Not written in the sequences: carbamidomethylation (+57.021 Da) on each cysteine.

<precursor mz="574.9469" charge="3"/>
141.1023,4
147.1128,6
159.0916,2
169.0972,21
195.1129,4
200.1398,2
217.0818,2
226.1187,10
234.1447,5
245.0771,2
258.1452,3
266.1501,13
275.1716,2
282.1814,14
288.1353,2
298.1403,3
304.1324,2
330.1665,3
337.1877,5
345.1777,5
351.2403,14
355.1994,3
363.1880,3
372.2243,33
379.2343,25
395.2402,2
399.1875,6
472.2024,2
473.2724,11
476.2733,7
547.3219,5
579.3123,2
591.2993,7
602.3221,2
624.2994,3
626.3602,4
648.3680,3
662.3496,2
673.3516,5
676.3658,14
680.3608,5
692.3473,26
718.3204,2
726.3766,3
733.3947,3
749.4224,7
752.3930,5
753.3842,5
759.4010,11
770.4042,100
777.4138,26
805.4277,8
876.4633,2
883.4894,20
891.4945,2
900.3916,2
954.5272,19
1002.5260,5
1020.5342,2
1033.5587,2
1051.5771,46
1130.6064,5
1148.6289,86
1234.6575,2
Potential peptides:
* MATWIDEAITDIESK [fairly high]
Modifications: none
Theoretical neutral mass: 1721.8182 Da
Precursor mass error: +0.4 ppm
Order not shown by the fragments: M1-T3, W4-D6
Explained peaks:
141.1023,4 = unassigned
147.1128,6 = y1
159.0916,2 = immonium W
169.0972,21 = unassigned
195.1129,4 = unassigned
200.1398,2 = unassigned
217.0818,2 = unassigned
226.1187,10 = unassigned
234.1447,5 = y2
245.0771,2 = unassigned
258.1452,3 = unassigned
266.1501,13 = unassigned
275.1716,2 = unassigned
282.1814,14 = unassigned
288.1353,2 = unassigned
298.1403,3 = unassigned
304.1324,2 = b3
330.1665,3 = unassigned
337.1877,5 = unassigned
345.1777,5 = y3-H2O
351.2403,14 = unassigned
355.1994,3 = unassigned
363.1880,3 = y3
372.2243,33 = unassigned
379.2343,25 = unassigned
395.2402,2 = unassigned
399.1875,6 = unassigned
472.2024,2 = b4-H2O
473.2724,11 = unassigned
476.2733,7 = y4
547.3219,5 = unassigned
579.3123,2 = unassigned
591.2993,7 = y5
602.3221,2 = unassigned
624.2994,3 = unassigned
626.3602,4 = unassigned
648.3680,3 = unassigned
662.3496,2 = unassigned
673.3516,5 = unassigned
676.3658,14 = unassigned
680.3608,5 = unassigned
692.3473,26 = y6
718.3204,2 = b6
726.3766,3 = unassigned
733.3947,3 = unassigned
749.4224,7 = unassigned
752.3930,5 = unassigned
753.3842,5 = unassigned
759.4010,11 = unassigned
770.4042,100 = unassigned
777.4138,26 = unassigned
805.4277,8 = y7
876.4633,2 = y8
883.4894,20 = unassigned
891.4945,2 = unassigned
900.3916,2 = b8-H2O
954.5272,19 = unassigned
1002.5260,5 = unassigned
1020.5342,2 = unassigned
1033.5587,2 = unassigned
1051.5771,46 = unassigned
1130.6064,5 = unassigned
1148.6289,86 = unassigned
1234.6575,2 = unassigned

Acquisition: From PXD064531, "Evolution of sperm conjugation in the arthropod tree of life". Recorded for this sample: organism: Cuerna striata; material: spermatostyles (pooled from several males); extract: SDS-PAGE gel slice, in-gel tryptic digest; fraction: gel slice 2. For digestion, trypsin was used. Instrument used: Orbitrap Fusion Lumos.